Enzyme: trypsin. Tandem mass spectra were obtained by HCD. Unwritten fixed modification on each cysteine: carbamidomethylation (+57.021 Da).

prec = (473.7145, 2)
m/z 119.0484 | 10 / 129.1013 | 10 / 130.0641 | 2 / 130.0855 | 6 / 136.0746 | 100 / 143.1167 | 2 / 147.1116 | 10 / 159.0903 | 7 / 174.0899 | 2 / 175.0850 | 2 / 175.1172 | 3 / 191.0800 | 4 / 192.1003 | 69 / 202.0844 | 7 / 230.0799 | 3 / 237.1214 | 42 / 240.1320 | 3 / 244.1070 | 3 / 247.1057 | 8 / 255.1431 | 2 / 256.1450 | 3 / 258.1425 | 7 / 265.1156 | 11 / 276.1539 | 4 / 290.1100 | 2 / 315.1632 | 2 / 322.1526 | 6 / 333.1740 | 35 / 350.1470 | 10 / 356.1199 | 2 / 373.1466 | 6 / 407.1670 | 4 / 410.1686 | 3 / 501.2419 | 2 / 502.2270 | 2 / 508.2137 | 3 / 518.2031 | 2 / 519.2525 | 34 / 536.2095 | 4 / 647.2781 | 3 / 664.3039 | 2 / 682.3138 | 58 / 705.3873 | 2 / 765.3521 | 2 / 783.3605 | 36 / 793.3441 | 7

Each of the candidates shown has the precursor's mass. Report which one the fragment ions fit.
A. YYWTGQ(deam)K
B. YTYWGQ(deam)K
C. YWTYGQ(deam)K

The peptide is YTYWGQ(deam)K (B). Matched fragment ions of the b and y series: 4 for A, 7 for B and 5 for C.

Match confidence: 99%
Labelled peaks:
y1-H2O 129.1013
y1-NH3 130.0855
immonium Y 136.0746
y1 147.1116
immonium W 159.0903
a2 237.1214
internal-WG 244.1070
b2-H2O 247.1057
y2-H2O 258.1425
b2 265.1156
y2 276.1539
y3-H2O 315.1632
internal-YW-CO 322.1526
y3 333.1740
internal-YW 350.1470
internal-WGQ(deam) 373.1466
internal-YWG 407.1670
b3-H2O 410.1686
y4-H2O 501.2419
y4-NH3 502.2270
internal-TYWG 508.2137
y4 519.2525
internal-YWGQ(deam) 536.2095
y5 682.3138
y6-H2O 765.3521
y6 783.3605